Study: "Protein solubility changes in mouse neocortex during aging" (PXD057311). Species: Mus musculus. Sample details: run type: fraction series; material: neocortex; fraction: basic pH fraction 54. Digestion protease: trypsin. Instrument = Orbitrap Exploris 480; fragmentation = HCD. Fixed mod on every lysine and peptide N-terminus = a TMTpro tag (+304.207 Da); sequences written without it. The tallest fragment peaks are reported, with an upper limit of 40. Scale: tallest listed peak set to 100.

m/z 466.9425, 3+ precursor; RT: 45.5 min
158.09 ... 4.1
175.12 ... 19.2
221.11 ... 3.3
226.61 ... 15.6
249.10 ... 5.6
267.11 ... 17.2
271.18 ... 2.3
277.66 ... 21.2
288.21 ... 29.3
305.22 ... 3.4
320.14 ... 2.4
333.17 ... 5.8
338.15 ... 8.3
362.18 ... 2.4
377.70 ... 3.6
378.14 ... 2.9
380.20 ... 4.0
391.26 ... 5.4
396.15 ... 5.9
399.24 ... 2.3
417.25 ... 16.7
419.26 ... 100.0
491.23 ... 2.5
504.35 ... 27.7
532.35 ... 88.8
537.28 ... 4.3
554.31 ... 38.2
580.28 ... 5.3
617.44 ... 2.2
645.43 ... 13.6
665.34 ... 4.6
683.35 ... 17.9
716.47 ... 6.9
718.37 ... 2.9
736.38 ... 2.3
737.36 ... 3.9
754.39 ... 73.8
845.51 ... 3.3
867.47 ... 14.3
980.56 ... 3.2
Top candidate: NIIAEHEIR (99%)
PTMs: only the fixed ones | Monoisotopic mass: 1397.7952 Da | Share of listed intensity explained: 95% | Order taken from the database: none
Peaks accounted for: 158.09 (y1-NH3), 175.12 (y1), 249.10 (int(EH-H2O)), 267.11 (int(EH)), 271.18 (y2-NH3), 277.66 (y4(2+)), 288.21 (y2), 305.22 (cleaved tag), 320.14 (int(AEH-H2O)), 333.17 (y5-H2O(2+)), 338.15 (int(AEH)), 362.18 (int(HEI-H2O)), 377.70 (y6(2+)), 378.14 (int(EHE-H2O)), 380.20 (int(HEI)), 391.26 (a1), 396.15 (int(EHE)), 399.24 (y3-H2O), 417.25 (y3), 419.26 (b1), 504.35 (a2), 532.35 (b2), 537.28 (y4-NH3), 554.31 (y4), 617.44 (a3), 645.43 (b3), 665.34 (y5-H2O), 683.35 (y5), 716.47 (b4), 736.38 (y6-H2O), 737.36 (y6-NH3), 754.39 (y6), 845.51 (b5), 867.47 (y7), 980.56 (y8)